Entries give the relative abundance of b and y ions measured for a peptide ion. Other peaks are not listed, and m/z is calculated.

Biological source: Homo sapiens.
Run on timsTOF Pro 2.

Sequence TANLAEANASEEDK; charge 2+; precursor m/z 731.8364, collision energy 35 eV
mz:262.14; ab:596; ann:y2 / mz:287.14; ab:1000; ann:b3 / mz:391.18; ab:277; ann:y3 / mz:400.22; ab:500; ann:b4 / mz:471.26; ab:596; ann:b5 / mz:520.22; ab:266; ann:y4 / mz:600.30; ab:340; ann:b6 / mz:607.26; ab:649; ann:y5 / mz:671.34; ab:479; ann:b7 / mz:678.29; ab:564; ann:y6
mz:792.34; ab:649; ann:y7 / mz:856.42; ab:106; ann:b9 / mz:863.37; ab:138; ann:y8 / mz:943.45; ab:223; ann:b10 / mz:992.42; ab:245; ann:y9 / mz:1063.45; ab:575; ann:y10 / mz:1176.54; ab:521; ann:y11

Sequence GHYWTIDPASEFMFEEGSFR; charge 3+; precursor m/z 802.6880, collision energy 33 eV
mz:436.20; ab:276; ann:y7²⁺ / mz:466.24; ab:1000; ann:y4 / mz:485.72; ab:303; ann:b8²⁺ / mz:521.24; ab:710; ann:b9²⁺ / mz:544.23; ab:355; ann:b4 / mz:575.26; ab:434; ann:y9²⁺ / mz:595.28; ab:671; ann:y5 / mz:629.28; ab:145; ann:b11²⁺ / mz:645.28; ab:303; ann:b5 / mz:702.81; ab:579; ann:b12²⁺
mz:724.33; ab:355; ann:y6 / mz:758.36; ab:566; ann:b6 / mz:768.33; ab:355; ann:b13²⁺ / mz:871.39; ab:737; ann:y7 / mz:873.39; ab:145; ann:b7 / mz:970.91; ab:592; ann:b16²⁺ / mz:999.42; ab:566; ann:b17²⁺ / mz:1002.43; ab:276; ann:y8 / mz:1024.96; ab:145; ann:y17²⁺ / mz:1041.48; ab:540; ann:b9
mz:1128.51; ab:342; ann:b10 / mz:1257.55; ab:355; ann:b11

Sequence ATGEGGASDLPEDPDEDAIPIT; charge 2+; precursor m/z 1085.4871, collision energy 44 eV
mz:330.20; ab:1000; ann:y3 / mz:416.18; ab:464; ann:b5 / mz:443.29; ab:464; ann:y4 / mz:473.20; ab:205; ann:b6 / mz:631.27; ab:232; ann:b8 / mz:746.30; ab:241; ann:b9 / mz:859.38; ab:303; ann:b10 / mz:873.42; ab:286; ann:y8 / mz:970.47; ab:196; ann:y9 / mz:1085.47; ab:89; ann:b12
mz:1085.50; ab:500; ann:y10 / mz:1200.50; ab:339; ann:b13 / mz:1311.60; ab:188; ann:y12

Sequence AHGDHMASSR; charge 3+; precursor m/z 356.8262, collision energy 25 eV
mz:259.61; ab:149; ann:b5²⁺ / mz:262.15; ab:207; ann:y2 / mz:266.12; ab:389; ann:b3 / mz:344.66; ab:332; ann:y6²⁺ / mz:349.18; ab:418; ann:y3 / mz:381.15; ab:115; ann:b4 / mz:402.18; ab:120; ann:y7²⁺ / mz:420.22; ab:1000; ann:y4 / mz:430.69; ab:125; ann:y8²⁺ / mz:499.22; ab:322; ann:y9²⁺
mz:518.21; ab:317; ann:b5 / mz:551.26; ab:452; ann:y5 / mz:649.25; ab:202; ann:b6 / mz:688.32; ab:188; ann:y6 / mz:803.35; ab:53; ann:y7 / mz:860.37; ab:159; ann:y8

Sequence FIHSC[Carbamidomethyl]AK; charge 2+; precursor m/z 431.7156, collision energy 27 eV
mz:378.18; ab:150; ann:y3 / mz:398.22; ab:88; ann:b3 / mz:465.21; ab:830; ann:y4 / mz:485.25; ab:326; ann:b4 / mz:602.27; ab:1000; ann:y5 / mz:645.28; ab:75; ann:b5 / mz:715.36; ab:218; ann:y6

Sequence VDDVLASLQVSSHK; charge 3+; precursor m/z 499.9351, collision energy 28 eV
mz:284.17; ab:271; ann:y2 / mz:330.13; ab:1000; ann:b3 / mz:371.20; ab:469; ann:y3 / mz:399.73; ab:375; ann:y7²⁺ / mz:429.20; ab:208; ann:b4 / mz:458.24; ab:812; ann:y4 / mz:478.76; ab:417; ann:y9²⁺ / mz:535.30; ab:594; ann:y10²⁺ / mz:542.28; ab:458; ann:b5 / mz:557.30; ab:438; ann:y5
mz:685.36; ab:521; ann:y6 / mz:700.35; ab:479; ann:b7 / mz:798.45; ab:115; ann:y7 / mz:885.48; ab:885; ann:y8 / mz:956.52; ab:500; ann:y9 / mz:1069.60; ab:115; ann:y10

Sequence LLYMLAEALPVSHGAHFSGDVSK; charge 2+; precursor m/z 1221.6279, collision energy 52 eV
mz:505.26; ab:1000; ann:y5 / mz:521.28; ab:489; ann:b4 / mz:634.36; ab:489; ann:b5 / mz:834.44; ab:234; ann:b7 / mz:905.48; ab:979; ann:b8 / mz:1424.69; ab:234; ann:y14

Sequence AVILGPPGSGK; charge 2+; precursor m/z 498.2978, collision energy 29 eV
mz:284.20; ab:310; ann:b3 / mz:397.28; ab:70; ann:b4 / mz:445.24; ab:493; ann:y5 / mz:542.29; ab:753; ann:y6 / mz:599.31; ab:1000; ann:y7 / mz:712.40; ab:246; ann:y8 / mz:825.48; ab:275; ann:y9

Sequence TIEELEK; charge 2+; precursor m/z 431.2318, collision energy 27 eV
mz:215.14; ab:264; ann:b2 / mz:276.16; ab:129; ann:y2 / mz:389.24; ab:315; ann:y3 / mz:473.22; ab:56; ann:b4 / mz:518.28; ab:416; ann:y4 / mz:586.31; ab:129; ann:b5 / mz:647.32; ab:1000; ann:y5 / mz:760.41; ab:393; ann:y6

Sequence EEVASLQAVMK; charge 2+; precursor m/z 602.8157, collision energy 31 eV
mz:259.09; ab:685; ann:b2 / mz:278.15; ab:274; ann:y2 / mz:358.16; ab:452; ann:b3 / mz:377.22; ab:438; ann:y3 / mz:429.20; ab:315; ann:b4 / mz:448.26; ab:151; ann:y4 / mz:576.32; ab:596; ann:y5 / mz:629.31; ab:219; ann:b6 / mz:689.40; ab:356; ann:y6 / mz:776.43; ab:753; ann:y7
mz:828.41; ab:185; ann:b8 / mz:847.47; ab:1000; ann:y8 / mz:927.48; ab:171; ann:b9 / mz:946.54; ab:445; ann:y9

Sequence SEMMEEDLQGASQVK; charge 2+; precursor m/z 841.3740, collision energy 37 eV
mz:217.08; ab:531; ann:b2 / mz:348.12; ab:781; ann:b3 / mz:374.24; ab:703; ann:y3 / mz:461.27; ab:156; ann:y4 / mz:479.16; ab:734; ann:b4 / mz:532.31; ab:469; ann:y5 / mz:589.33; ab:1000; ann:y6 / mz:608.21; ab:188; ann:b5 / mz:717.39; ab:766; ann:y7 / mz:830.47; ab:172; ann:y8
mz:852.28; ab:453; ann:b7 / mz:945.50; ab:484; ann:y9 / mz:965.36; ab:156; ann:b8 / mz:1074.54; ab:578; ann:y10 / mz:1093.42; ab:438; ann:b9 / mz:1203.59; ab:688; ann:y11 / mz:1334.63; ab:328; ann:y12

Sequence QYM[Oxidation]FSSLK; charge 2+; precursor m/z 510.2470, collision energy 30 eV
mz:260.20; ab:244; ann:y2 / mz:292.13; ab:127; ann:b2 / mz:347.23; ab:274; ann:y3 / mz:434.26; ab:305; ann:y4 / mz:439.16; ab:56; ann:b3 / mz:581.33; ab:1000; ann:y5 / mz:586.23; ab:244; ann:b4 / mz:673.27; ab:127; ann:b5 / mz:728.36; ab:416; ann:y6 / mz:873.38; ab:51; ann:b7
mz:891.43; ab:122; ann:y7

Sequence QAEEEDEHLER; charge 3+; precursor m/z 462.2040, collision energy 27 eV
mz:277.66; ab:909; ann:y4²⁺ / mz:304.16; ab:836; ann:y2 / mz:399.69; ab:873; ann:y6²⁺ / mz:417.25; ab:1000; ann:y3 / mz:528.73; ab:909; ann:y8²⁺ / mz:541.23; ab:673; ann:b9²⁺ / mz:554.30; ab:436; ann:y4 / mz:798.37; ab:218; ann:y6

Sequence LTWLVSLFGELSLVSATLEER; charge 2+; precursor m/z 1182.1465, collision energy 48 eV
mz:304.16; ab:288; ann:y2 / mz:401.22; ab:312; ann:b3 / mz:433.20; ab:475; ann:y3 / mz:514.30; ab:400; ann:b4 / mz:546.29; ab:288; ann:y4 / mz:613.37; ab:1000; ann:b5 / mz:647.34; ab:925; ann:y5 / mz:700.40; ab:288; ann:b6 / mz:718.37; ab:450; ann:y6 / mz:805.41; ab:275; ann:y7
mz:813.49; ab:275; ann:b7 / mz:904.47; ab:500; ann:y8 / mz:960.56; ab:575; ann:b8 / mz:1017.56; ab:700; ann:y9 / mz:1104.59; ab:150; ann:y10 / mz:1146.62; ab:162; ann:b10 / mz:1217.67; ab:162; ann:y11 / mz:1259.70; ab:137; ann:b11 / mz:1403.74; ab:300; ann:y13